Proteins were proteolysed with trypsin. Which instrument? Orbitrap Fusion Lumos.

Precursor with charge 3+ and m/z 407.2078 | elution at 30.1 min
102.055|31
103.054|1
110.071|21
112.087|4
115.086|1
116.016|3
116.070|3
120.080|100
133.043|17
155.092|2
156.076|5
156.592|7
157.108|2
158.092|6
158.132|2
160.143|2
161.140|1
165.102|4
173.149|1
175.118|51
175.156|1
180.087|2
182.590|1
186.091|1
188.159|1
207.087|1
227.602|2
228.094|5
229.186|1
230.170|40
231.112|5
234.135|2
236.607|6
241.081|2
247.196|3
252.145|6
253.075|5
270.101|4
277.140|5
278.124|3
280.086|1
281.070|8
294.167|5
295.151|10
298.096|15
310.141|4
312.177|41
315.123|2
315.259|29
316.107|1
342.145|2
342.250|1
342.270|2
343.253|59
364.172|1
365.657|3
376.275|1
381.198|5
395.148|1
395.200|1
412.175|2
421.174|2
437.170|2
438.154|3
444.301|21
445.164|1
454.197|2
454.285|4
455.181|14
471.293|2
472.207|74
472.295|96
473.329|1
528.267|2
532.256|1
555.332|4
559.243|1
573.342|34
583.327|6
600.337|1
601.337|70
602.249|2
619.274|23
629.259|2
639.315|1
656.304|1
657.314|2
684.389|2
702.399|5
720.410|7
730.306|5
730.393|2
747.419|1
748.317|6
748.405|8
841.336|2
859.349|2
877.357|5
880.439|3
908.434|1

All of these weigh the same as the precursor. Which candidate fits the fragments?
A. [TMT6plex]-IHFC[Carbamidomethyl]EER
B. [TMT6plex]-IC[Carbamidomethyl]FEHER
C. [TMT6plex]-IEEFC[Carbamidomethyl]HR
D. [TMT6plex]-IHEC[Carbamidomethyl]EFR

C.

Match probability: 99%
Peak annotations: {"imm(E)": 102.055, "imm(H)": 110.071, "imm(R-NH3)": 112.087, "imm(F)": 120.080, "imm(C(cam))": 133.043, "y2++": 156.592, "y1-H2O": 157.108, "y1-NH3": 158.092, "y1": 175.118, "y3-NH3++": 228.094, "intact tag": 230.170, "y3++": 236.607, "internal C[Carbamidomethyl]H-CO": 270.101, "y2-H2O": 294.167, "y2-NH3": 295.151, "internal C[Carbamidomethyl]H": 298.096, "y4++": 310.141, "y2": 312.177, "a1": 315.259, "b1": 343.253, "y5-H2O++": 365.657, "a2": 444.301, "internal FC[Carbamidomethyl]H": 445.164, "y3-H2O": 454.197, "b2-H2O": 454.285, "y3-NH3": 455.181, "y3": 472.207, "b2": 472.295, "a3": 573.342, "b3-H2O": 583.327, "b3": 601.337, "y4-NH3": 602.249, "y4": 619.274, "a4": 720.410, "y5-H2O": 730.306, "b4-H2O": 730.393, "y5": 748.317, "b4": 748.405, "y6-H2O": 859.349, "y6": 877.357, "a5": 880.439, "b5": 908.434}